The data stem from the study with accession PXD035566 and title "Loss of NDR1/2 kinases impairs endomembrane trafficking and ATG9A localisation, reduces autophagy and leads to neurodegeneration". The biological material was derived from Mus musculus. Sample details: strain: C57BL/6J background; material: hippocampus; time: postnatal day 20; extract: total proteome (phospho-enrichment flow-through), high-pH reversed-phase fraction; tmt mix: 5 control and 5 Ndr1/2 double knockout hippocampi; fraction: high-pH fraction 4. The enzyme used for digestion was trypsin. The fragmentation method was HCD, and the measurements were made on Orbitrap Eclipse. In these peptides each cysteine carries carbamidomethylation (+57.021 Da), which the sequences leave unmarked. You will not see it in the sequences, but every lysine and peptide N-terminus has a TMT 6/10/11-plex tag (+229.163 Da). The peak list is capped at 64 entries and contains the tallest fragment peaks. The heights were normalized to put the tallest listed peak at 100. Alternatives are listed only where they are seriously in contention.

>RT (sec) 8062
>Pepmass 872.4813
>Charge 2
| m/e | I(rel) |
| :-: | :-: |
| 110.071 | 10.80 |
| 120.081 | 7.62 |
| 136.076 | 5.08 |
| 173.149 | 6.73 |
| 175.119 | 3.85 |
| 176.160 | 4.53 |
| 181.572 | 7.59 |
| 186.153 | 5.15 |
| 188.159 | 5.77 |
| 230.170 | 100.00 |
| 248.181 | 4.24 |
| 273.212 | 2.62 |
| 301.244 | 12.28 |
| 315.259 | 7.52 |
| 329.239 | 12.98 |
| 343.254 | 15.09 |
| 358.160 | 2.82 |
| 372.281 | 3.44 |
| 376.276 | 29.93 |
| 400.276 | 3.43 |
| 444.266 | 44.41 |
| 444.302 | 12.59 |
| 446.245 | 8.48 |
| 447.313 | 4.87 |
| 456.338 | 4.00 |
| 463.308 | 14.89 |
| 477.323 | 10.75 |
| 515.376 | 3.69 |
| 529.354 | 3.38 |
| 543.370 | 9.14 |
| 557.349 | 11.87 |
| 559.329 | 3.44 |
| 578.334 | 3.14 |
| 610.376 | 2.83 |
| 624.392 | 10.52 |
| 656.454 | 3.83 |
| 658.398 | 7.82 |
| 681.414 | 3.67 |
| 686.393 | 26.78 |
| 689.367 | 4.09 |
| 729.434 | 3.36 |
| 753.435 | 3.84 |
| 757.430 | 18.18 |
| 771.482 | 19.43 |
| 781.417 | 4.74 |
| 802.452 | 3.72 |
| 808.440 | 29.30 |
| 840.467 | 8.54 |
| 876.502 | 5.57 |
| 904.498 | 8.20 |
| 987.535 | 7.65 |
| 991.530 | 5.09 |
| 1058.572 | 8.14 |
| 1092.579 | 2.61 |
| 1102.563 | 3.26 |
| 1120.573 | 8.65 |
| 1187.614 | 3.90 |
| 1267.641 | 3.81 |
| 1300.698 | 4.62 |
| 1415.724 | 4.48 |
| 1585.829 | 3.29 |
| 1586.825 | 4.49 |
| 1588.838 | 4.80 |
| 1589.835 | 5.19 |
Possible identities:
1. VDLEAFSEFTK: confident
Modified residues: only the fixed ones
Precursor error: -0.9 ppm
Share of listed intensity explained: 61%
Bonds covered: 10 of 10
From protein: Thyroid hormone receptor alpha (Thra, P63058)
Position in protein: 210-220
Species: Mus musculus
Stretches of unproven order: none
Ion assignments: 120.081 [imm F] | 230.170 [tag ion] | 301.244 [a(1)+] | 329.239 [b(1)+] | 358.160 [int(DLE)] | 376.276 [y(1)+] | 444.266 [b(2)+] | 477.323 [y(2)+] | 529.354 [a(3)+] | 557.349 [b(3)+] | 624.392 [y(3)+] | 658.398 [a(4)+] | 686.393 [b(4)+] | 729.434 [a(5)+] | 753.435 [y(4)+] | 757.430 [b(5)+] | 840.467 [y(5)+] | 876.502 [a(6)+] | 904.498 [b(6)+] | 987.535 [y(6)+] | 991.530 [b(7)+] | 1058.572 [y(7)+] | 1092.579 [a(8)+] | 1102.563 [b(8)-H2O+] | 1120.573 [b(8)+] | 1187.614 [y(8)+] | 1267.641 [b(9)+] | 1300.698 [y(9)+] | 1415.724 [y(10)+]